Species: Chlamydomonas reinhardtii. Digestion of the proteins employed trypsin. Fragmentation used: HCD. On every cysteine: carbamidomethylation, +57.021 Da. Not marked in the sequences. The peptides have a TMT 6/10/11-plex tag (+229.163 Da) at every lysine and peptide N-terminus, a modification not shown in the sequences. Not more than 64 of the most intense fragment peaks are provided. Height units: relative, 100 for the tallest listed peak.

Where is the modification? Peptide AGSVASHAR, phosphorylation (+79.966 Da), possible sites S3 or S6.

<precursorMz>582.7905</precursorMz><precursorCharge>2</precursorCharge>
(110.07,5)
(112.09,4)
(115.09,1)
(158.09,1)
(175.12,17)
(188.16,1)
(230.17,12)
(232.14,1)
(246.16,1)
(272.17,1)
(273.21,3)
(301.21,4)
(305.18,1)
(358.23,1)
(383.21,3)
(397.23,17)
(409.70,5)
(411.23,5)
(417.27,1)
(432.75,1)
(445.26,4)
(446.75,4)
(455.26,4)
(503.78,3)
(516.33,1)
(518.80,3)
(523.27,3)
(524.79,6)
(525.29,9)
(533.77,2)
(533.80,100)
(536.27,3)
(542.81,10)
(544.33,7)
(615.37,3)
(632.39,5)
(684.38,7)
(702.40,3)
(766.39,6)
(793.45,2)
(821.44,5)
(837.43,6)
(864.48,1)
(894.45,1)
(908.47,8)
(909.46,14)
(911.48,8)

Checked against b3 at 445.26, b4 at 544.33 and b5 at 615.37: S6 fits, no fit for S3. The peptide is AGSVAS[Phospho]HAR; the site is S6.

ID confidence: 0.99
Ion assignments:
110.07	imm(H)
112.09	imm(R-NH3)
158.09	y1-NH3
175.12	y1
230.17	cleaved tag
246.16	y2
273.21	a1
301.21	b1
358.23	b2
383.21	y3
411.23	b7-H3PO4++
417.27	a3
445.26	b3
446.75	b8-H3PO4++
516.33	a4
523.27	y5-H3PO4
533.80	precursor-H3PO4++
544.33	b4
615.37	b5
684.38	b6-H3PO4
766.39	y8-H3PO4
821.44	b7-H3PO4